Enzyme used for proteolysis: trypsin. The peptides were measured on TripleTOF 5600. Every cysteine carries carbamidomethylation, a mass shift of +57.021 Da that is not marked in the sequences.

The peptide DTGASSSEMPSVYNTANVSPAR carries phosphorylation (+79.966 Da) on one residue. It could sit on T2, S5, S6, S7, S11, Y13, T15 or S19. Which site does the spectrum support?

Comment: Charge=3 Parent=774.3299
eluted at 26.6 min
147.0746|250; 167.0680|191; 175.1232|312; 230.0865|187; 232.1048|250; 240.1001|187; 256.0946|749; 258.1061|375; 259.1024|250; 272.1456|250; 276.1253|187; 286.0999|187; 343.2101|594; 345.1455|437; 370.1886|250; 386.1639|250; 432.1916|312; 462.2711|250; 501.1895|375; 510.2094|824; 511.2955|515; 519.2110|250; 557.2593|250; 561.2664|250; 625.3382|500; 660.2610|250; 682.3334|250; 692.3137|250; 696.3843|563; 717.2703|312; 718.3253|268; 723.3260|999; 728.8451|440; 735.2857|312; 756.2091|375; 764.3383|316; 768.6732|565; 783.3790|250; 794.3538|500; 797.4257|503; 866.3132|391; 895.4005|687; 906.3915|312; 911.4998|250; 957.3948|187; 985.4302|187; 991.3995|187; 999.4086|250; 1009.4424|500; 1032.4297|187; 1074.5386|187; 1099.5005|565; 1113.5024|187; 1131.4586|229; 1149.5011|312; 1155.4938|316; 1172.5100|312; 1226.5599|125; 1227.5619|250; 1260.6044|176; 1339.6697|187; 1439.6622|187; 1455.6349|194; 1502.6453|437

The ions y4 at 510.2094, y6 at 723.3260 and y7 at 794.3538 fit S19 and not T15. Ion(s) y4 at 510.2094, y6 at 723.3260 and y8 at 895.4005: match for S19, no match for Y13. Judged by y4 at 510.2094, y6 at 723.3260 and y8 at 895.4005, the fit is to S19 and not to S11. Result: site S19, DTGASSSEMPSVYNTANVS(+79.97)PAR.

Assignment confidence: very strong
Identified fragments: [(343.2101, "y3"), (510.2094, "y4"), (723.3260, "y6"), (794.3538, "y7"), (895.4005, "y8"), (1009.4424, "y9"), (1172.5100, "y10"), (1455.6349, "y13"), (345.1455, "b4"), (519.2110, "b6"), (735.2857, "b8"), (866.3132, "b9"), (511.2955, "y5-H3PO4"), (625.3382, "y6-H3PO4"), (696.3843, "y7-H3PO4"), (797.4257, "y8-H3PO4"), (1074.5386, "y10-H3PO4"), (1155.4938, "y10-NH3"), (256.0946, "b3-H2O"), (501.1895, "b6-H2O"), (717.2703, "b8-H2O"), (1131.4586, "b12-H2O"), (561.2664, "internal PSVYN")]